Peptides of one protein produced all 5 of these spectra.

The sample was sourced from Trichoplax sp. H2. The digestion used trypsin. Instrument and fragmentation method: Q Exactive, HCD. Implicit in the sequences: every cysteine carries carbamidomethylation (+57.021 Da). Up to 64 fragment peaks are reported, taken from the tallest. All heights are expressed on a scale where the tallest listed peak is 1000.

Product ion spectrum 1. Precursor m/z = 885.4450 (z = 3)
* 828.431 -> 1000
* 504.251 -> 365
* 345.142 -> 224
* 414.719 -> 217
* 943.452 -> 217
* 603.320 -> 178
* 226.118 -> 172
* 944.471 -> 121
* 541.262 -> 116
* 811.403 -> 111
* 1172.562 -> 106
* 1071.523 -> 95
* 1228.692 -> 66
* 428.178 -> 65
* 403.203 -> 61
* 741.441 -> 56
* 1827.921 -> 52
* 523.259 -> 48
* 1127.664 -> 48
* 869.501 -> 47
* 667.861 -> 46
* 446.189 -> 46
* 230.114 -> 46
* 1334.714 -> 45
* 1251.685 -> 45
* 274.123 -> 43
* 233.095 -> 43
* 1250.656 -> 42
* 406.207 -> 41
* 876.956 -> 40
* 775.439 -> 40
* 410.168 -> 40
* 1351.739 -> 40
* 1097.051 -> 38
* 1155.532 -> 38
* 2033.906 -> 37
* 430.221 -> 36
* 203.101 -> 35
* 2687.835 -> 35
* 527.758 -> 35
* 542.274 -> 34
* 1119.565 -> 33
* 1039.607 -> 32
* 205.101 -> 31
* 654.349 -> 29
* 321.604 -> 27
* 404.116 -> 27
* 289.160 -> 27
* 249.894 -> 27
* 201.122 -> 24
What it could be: {"ETNTIILHASGLTMTQDPQVTNNR": 0.99}
Labelled peaks: y2 (289.16); y3 (403.20); y4 (504.25); y5 (603.32); y7 (828.43); y7 2+ (414.72); y8 (943.45); y9 (1071.52); y10 (1172.56); b3 (345.14); b4 (446.19); b12 (1250.66); b13 (1351.74); y7-NH3 (811.40); y7-NH3 2+ (406.21); y9-NH3 2+ (527.76); y10-NH3 (1155.53); b4-H2O (428.18); b5-H2O (541.26); b6-H2O (654.35); b11-H2O (1119.57); b13-NH3 (1334.71); b13-NH3 2+ (667.86); a2 (203.10); int. VT (201.12); int. TM-CO (205.10); int. PQ (226.12); int. TQ (230.11); int. TM (233.10)

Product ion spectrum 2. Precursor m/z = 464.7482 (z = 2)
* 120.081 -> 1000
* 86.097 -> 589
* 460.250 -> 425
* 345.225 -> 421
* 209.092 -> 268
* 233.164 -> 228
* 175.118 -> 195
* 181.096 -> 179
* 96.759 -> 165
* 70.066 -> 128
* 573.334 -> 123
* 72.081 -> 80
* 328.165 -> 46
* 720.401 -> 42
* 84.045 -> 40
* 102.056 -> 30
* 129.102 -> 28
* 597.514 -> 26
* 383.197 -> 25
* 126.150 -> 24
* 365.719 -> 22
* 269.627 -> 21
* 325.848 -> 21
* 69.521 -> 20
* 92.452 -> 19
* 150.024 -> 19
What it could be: {"[Gln->pyro-Glu]-QPFLDGLR": 0.99}
Labelled peaks: y1 (175.12); y3 (345.23); y4 (460.25); y5 (573.33); y6 (720.40); b2 (209.09); a1 (84.05); a2 (181.10); a3 (328.17); immonium P (70.07); immonium L/I (86.10); immonium F (120.08)

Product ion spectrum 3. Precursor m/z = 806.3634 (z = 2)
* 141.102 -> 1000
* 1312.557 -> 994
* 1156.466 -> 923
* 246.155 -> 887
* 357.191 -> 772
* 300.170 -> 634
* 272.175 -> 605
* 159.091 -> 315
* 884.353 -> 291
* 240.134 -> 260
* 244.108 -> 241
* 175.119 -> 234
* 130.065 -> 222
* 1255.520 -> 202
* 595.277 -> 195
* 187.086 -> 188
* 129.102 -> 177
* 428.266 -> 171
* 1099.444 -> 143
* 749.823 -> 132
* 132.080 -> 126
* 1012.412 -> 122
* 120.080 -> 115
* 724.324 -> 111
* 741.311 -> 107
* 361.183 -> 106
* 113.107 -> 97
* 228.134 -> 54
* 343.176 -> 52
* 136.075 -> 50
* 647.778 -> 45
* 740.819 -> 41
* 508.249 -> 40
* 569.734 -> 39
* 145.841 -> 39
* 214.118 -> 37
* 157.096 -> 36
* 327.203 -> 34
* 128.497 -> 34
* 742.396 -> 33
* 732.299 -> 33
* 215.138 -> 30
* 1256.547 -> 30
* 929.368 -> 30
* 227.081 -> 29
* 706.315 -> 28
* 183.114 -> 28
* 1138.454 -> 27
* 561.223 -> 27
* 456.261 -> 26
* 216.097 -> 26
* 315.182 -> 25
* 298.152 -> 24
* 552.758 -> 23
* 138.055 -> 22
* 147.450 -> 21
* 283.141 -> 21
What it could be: {"IWGVGSQCESFDAR": 0.99}
Labelled peaks: y1 (175.12); y2 (246.16); y3 (361.18); y4 (508.25); y5 (595.28); y6 (724.32); y7 (884.35); y8 (1012.41); y9 (1099.44); y10 (1156.47); y12 (1312.56); y13 2+ (749.82); b2 (300.17); b3 (357.19); b4 (456.26); y6-H2O (706.32); y10-H2O (1138.45); y10-H2O 2+ (569.73); y12-H2O 2+ (647.78); y13-H2O 2+ (740.82); y13-NH3 2+ (741.31); a2 (272.18); a4 (428.27); int. GV-CO (129.10); int. GV (157.10); int. GVG (214.12); int. SQ (216.10); int. WG (244.11); int. WGV (343.18); immonium F (120.08); immonium W (159.09)

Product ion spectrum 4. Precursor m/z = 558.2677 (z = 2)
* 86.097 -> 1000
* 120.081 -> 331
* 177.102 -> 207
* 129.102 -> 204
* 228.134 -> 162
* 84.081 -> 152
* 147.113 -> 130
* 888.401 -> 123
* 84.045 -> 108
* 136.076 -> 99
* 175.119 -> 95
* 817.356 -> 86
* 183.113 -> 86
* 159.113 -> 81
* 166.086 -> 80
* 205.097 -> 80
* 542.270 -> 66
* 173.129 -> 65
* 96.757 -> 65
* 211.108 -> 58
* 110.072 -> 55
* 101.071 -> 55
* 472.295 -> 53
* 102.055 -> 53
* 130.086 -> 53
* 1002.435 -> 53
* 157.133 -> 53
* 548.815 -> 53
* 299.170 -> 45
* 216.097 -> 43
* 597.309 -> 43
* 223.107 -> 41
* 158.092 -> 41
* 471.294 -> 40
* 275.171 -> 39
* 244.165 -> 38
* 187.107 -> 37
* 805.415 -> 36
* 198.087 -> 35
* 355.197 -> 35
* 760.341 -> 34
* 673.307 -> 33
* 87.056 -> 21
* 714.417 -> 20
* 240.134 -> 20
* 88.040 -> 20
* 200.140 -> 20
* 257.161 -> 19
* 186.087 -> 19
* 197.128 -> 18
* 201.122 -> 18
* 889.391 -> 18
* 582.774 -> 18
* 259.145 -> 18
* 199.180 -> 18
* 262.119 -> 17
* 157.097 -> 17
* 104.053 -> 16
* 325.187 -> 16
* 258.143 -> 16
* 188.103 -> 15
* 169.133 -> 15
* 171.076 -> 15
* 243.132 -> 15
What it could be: {"INAGSMGFYR": 0.99}
Labelled peaks: y1 (175.12); y4 (542.27); y5 (673.31); y6 (760.34); y7 (817.36); y8 (888.40); y9 (1002.44); b2 (228.13); b3 (299.17); y1-NH3 (158.09); b2-NH3 (211.11); a2 (200.14); int. GF-CO (177.10); int. NA (186.09); int. AGS-H2O (198.09); int. GF (205.10); int. AGS (216.10); immonium L/I (86.10); immonium N (87.06); immonium M (104.05); immonium F (120.08); immonium Y (136.08)

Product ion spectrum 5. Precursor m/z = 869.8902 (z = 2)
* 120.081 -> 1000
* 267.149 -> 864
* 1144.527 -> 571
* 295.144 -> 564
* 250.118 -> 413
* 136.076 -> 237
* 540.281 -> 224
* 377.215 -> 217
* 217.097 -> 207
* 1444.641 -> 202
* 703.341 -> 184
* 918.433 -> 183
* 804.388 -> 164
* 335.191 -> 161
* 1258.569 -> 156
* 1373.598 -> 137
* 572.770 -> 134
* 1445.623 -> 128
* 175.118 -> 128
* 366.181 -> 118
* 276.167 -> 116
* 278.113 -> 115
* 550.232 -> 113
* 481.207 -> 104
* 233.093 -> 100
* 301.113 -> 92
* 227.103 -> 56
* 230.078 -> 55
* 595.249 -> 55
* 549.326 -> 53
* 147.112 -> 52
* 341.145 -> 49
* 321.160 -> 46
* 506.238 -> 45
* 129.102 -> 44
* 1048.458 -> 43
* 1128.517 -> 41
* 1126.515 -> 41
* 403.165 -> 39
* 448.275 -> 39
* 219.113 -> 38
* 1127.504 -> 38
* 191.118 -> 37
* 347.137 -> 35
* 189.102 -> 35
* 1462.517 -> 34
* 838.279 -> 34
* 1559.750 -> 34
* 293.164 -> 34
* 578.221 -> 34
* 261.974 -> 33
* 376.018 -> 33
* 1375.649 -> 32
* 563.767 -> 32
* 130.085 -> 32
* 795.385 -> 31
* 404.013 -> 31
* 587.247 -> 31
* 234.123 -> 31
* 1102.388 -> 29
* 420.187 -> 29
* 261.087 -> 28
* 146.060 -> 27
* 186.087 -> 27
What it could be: {"FFADNPENTYYTTR": 0.99}
Labelled peaks: y1 (175.12); y2 (276.17); y3 (377.22); y4 (540.28); y5 (703.34); y6 (804.39); y7 (918.43); y9 (1144.53); y9 2+ (572.77); y10 (1258.57); y11 (1373.60); y12 (1444.64); b2 (295.14); b3 (366.18); b4 (481.21); b5 (595.25); y9-H2O (1126.52); y9-NH3 (1127.50); y9-H2O 2+ (563.77); b5-NH3 (578.22); a2 (267.15); int. FA-CO (191.12); int. FA (219.11); int. PE (227.10); int. DN (230.08); int. ADN (301.11); int. NPE (341.15); immonium F (120.08); immonium Y (136.08); y9-NH3 13C (1128.52)

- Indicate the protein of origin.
  Aminopeptidase (TRIADDRAFT_63531, B3RHX6, Trichoplax adhaerens).

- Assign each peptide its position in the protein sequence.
  ETNTIILHASGLTMTQDPQVTNNR (156-179), IWGVGSQCESFDAR (246-259), QPFLDGLR (523-530), INAGSMGFYR (657-666), FFADNPENTYYTTR (946-959).

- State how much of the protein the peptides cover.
  7% of the protein: 70 of 991 residues.